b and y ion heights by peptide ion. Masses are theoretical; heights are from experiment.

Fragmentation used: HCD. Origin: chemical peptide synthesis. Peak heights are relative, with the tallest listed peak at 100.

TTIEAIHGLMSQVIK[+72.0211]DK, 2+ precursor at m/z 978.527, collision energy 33
147.113 (27) y(1)
203.103 (18) b(2)
262.140 (42) y(2)
316.187 (6) b(3)
445.229 (16) b(4)
462.256 (100) y(3)
516.266 (50) b(5)
575.340 (41) y(4)
664.356 (32) y(11)++
674.408 (15) y(5)
756.416 (10) y(13)++
766.409 (32) b(7)
823.431 (23) b(8)
889.499 (22) y(7)
936.515 (18) b(9)
1020.539 (25) y(8)
1067.555 (22) b(10)
1133.623 (8) y(9)
1190.645 (86) y(10)
1282.646 (20) b(12)
1327.704 (90) y(11)
1381.714 (27) b(13)
1440.788 (21) y(12)
1494.798 (23) b(14)
1511.825 (13) y(13)
1640.868 (9) y(14)

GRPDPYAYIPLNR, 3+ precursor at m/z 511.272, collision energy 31
175.119 (8) y(1)
213.608 (1) b(4)++
214.130 (2) b(2)
250.153 (12) y(4)++
262.135 (4) b(5)++
289.162 (3) y(2)
306.695 (2) y(5)++
343.666 (1) b(6)++
379.185 (5) b(7)++
402.246 (6) y(3)
426.210 (21) b(4)
460.717 (5) b(8)++
499.299 (100) y(4)
517.259 (1) b(9)++
523.262 (8) b(5)
553.803 (1) y(9)++
612.383 (8) y(5)
679.349 (1) b(12)++
686.326 (9) b(6)
757.363 (27) b(7)
775.446 (11) y(6)
846.483 (4) y(7)
920.426 (28) b(8)
1009.547 (1) y(8)
1033.510 (2) b(9)

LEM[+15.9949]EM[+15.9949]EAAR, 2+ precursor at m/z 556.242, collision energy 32
175.119 (85) y(1)
243.134 (93) b(2)
246.156 (49) y(2)
317.193 (29) y(3)
390.169 (21) b(3)
435.178 (100) y(7)++
446.236 (53) y(4)
499.700 (8) y(8)++
593.271 (33) y(5)
722.314 (40) y(6)
869.349 (33) y(7)
998.392 (25) y(8)

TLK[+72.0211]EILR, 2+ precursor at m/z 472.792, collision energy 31
175.119 (71) y(1)
215.139 (32) b(2)
288.203 (13) y(2)
365.727 (16) y(5)++
401.287 (16) y(3)
415.255 (7) b(3)
422.269 (13) y(6)++
530.330 (56) y(4)
544.298 (2) b(4)
730.446 (100) y(5)
843.530 (8) y(6)

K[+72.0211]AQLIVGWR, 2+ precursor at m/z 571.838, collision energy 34
175.119 (50) y(1)
272.160 (33) b(2)
361.198 (4) y(2)
372.232 (2) y(6)++
400.219 (45) b(3)
418.220 (41) y(3)
513.303 (11) b(4)
517.288 (53) y(4)
626.387 (4) b(5)
630.372 (58) y(5)
743.456 (61) y(6)
871.515 (100) y(7)
942.552 (56) y(8)

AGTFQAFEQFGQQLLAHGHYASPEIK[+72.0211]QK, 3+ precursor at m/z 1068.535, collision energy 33
129.066 (10) b(2)
147.113 (36) y(1)
230.114 (80) b(3)
275.171 (17) y(2)
377.182 (35) b(4)
475.287 (99) y(3)
505.241 (29) b(5)
576.278 (21) b(6)
588.372 (44) y(4)
733.873 (25) y(12)++
814.467 (100) y(6)
825.934 (14) y(14)++
901.499 (65) y(7)
966.474 (15) b(18)++
972.536 (52) y(8)
1039.045 (57) y(18)++
1112.579 (42) y(19)++
1135.599 (43) y(9)
1176.608 (38) y(20)++
1241.130 (33) y(21)++
1272.658 (27) y(10)
1314.664 (52) y(22)++
1329.680 (66) y(11)
1350.182 (27) y(23)++
1466.739 (62) y(12)
1537.776 (29) y(13)

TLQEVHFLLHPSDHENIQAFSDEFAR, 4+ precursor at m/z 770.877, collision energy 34
175.119 (64) y(1)
215.139 (40) b(2)
343.198 (11) b(3)
393.224 (28) y(3)
472.240 (15) b(4)
522.267 (36) y(4)
633.311 (17) b(16)+++
637.294 (26) y(5)
708.367 (17) b(6)
724.326 (68) y(6)
827.920 (13) b(14)++
871.394 (93) y(7)
892.442 (13) b(15)++
931.919 (25) y(16)++
942.432 (100) y(8)
949.463 (27) b(16)++
1000.448 (16) y(17)++
1070.490 (75) y(9)
1081.604 (22) b(9)
1183.574 (14) y(10)
1218.663 (17) b(10)
1297.617 (18) y(11)

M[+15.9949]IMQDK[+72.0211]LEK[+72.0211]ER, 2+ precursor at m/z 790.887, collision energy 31
175.119 (45) y(1)
261.127 (100) b(2)
304.162 (22) y(2)
392.167 (62) b(3)
504.278 (20) y(3)
520.226 (21) b(4)
539.251 (6) b(8)++
633.320 (34) y(4)
660.827 (2) y(9)++
746.404 (66) y(5)
946.520 (38) y(6)
948.453 (1) b(7)
1061.547 (55) y(7)
1189.606 (91) y(8)
1320.646 (70) y(9)
1433.730 (1) y(10)

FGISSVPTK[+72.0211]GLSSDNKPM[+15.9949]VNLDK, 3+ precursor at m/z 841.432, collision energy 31
147.113 (11) y(1)
205.097 (26) b(2)
245.137 (1) y(4)++
262.140 (11) y(2)
318.181 (16) b(3)
368.189 (1) y(6)++
375.224 (5) y(3)
405.213 (10) b(4)
416.715 (1) y(7)++
480.763 (1) y(8)++
489.267 (17) y(4)
492.245 (6) b(5)
495.269 (1) b(9)++
537.784 (2) y(9)++
588.335 (2) y(5)
591.314 (4) b(6)
667.354 (1) b(13)++
682.330 (5) y(12)++
735.371 (4) y(6)
738.872 (2) y(13)++
767.383 (3) y(14)++
832.423 (37) y(7)
867.441 (13) y(15)++
917.964 (5) y(16)++
960.518 (1) y(8)
966.491 (100) y(17)++
967.980 (12) b(18)++
989.530 (1) b(9)
1016.025 (7) y(18)++
1017.514 (2) b(19)++
1046.552 (1) b(10)
1059.541 (3) y(19)++
1074.561 (7) y(9)
1103.057 (15) y(20)++
1159.636 (1) b(11)
1188.110 (2) y(22)++
1188.591 (4) b(22)++
1189.588 (1) y(10)
1246.668 (1) b(12)
1276.620 (4) y(11)
1363.652 (11) y(12)
1476.736 (2) y(13)
1533.758 (8) y(14)
1733.874 (1) y(15)
1834.922 (1) y(16)
1931.974 (1) y(17)

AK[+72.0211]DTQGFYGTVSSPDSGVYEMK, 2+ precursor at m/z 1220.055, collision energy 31
147.113 (18) y(1)
272.160 (57) b(2)
278.153 (37) y(2)
387.187 (64) b(3)
407.196 (6) y(3)
488.235 (25) b(4)
570.259 (47) y(4)
616.294 (20) b(5)
669.328 (10) y(5)
673.315 (14) b(6)
726.349 (8) y(6)
813.381 (19) y(7)
820.384 (26) b(7)
912.411 (1) y(17)++
928.408 (1) y(8)
983.447 (2) b(8)
1025.461 (58) y(9)
1081.482 (2) b(20)++
1112.493 (21) y(10)
1141.516 (7) b(10)
1199.525 (100) y(11)
1298.593 (30) y(12)
1399.641 (9) y(13)
1456.662 (52) y(14)
1511.701 (9) b(14)
1619.726 (31) y(15)
1766.794 (3) y(16)
1823.816 (15) y(17)
1869.850 (5) b(18)

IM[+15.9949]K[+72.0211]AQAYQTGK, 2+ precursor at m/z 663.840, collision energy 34
147.113 (19) y(1)
204.134 (30) y(2)
261.127 (33) b(2)
305.182 (54) y(3)
398.203 (3) y(7)++
433.241 (32) y(4)
461.243 (37) b(3)
532.280 (8) b(4)
533.780 (4) y(9)++
596.304 (39) y(5)
607.298 (16) y(10)++
660.339 (3) b(5)
667.341 (43) y(6)
731.376 (6) b(6)
795.400 (49) y(7)
866.437 (97) y(8)
894.439 (3) b(7)
1066.553 (100) y(9)
1213.588 (5) y(10)